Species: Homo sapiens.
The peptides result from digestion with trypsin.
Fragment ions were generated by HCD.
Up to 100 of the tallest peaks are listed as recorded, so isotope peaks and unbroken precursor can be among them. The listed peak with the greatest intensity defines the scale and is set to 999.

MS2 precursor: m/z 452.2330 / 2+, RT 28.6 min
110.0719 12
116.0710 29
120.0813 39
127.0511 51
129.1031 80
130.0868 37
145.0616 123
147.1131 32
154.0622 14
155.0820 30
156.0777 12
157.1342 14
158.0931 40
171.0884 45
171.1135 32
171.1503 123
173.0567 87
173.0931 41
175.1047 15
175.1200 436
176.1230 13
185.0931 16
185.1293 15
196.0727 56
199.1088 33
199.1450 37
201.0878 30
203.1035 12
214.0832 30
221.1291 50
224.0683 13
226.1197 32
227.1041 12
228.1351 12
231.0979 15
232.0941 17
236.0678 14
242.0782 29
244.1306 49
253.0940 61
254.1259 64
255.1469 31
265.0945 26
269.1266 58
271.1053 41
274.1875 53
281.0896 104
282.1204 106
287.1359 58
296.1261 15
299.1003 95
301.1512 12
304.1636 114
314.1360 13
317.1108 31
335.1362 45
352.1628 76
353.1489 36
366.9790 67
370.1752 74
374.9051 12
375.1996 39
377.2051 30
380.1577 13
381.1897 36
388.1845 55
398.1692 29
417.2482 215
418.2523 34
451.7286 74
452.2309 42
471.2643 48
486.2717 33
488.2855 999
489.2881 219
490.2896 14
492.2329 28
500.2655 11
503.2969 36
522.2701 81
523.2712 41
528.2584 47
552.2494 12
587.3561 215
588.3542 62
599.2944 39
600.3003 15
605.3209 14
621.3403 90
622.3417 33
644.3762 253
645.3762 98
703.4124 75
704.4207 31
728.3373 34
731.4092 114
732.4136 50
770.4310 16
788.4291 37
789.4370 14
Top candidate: N[Deamidated]GSGVALER - 99%
Modifications: deamidation on N1
Precursor mass error: +6.3 ppm
Explained intensity: 57%
Peak identities: a2 at 145.0616, int AL-CO at 157.1342, y1-NH3 at 158.0931, int VA at 171.1135, b2 at 173.0567, y1 at 175.1200, y1 isotope at 176.1230, int AL at 185.1293, int SGV-H2O at 226.1197, int GVA at 228.1351, a3 at 232.0941, b3-H2O at 242.0782, int SGV at 244.1306, y2-NH3 at 287.1359, b4-H2O at 299.1003, int GSGV at 301.1512, y2 at 304.1636, b4 at 317.1108, b5-H2O at 398.1692, y3 at 417.2482, y3 isotope at 418.2523, parent^2 at 452.2309, y4 at 488.2855, y4 isotope at 489.2881, y4 2nd isotope at 490.2896, y5 at 587.3561, y5 isotope at 588.3542, y6 at 644.3762, y6 isotope at 645.3762, y7 at 731.4092, y7 isotope at 732.4136, y8 at 788.4291, y8 isotope at 789.4370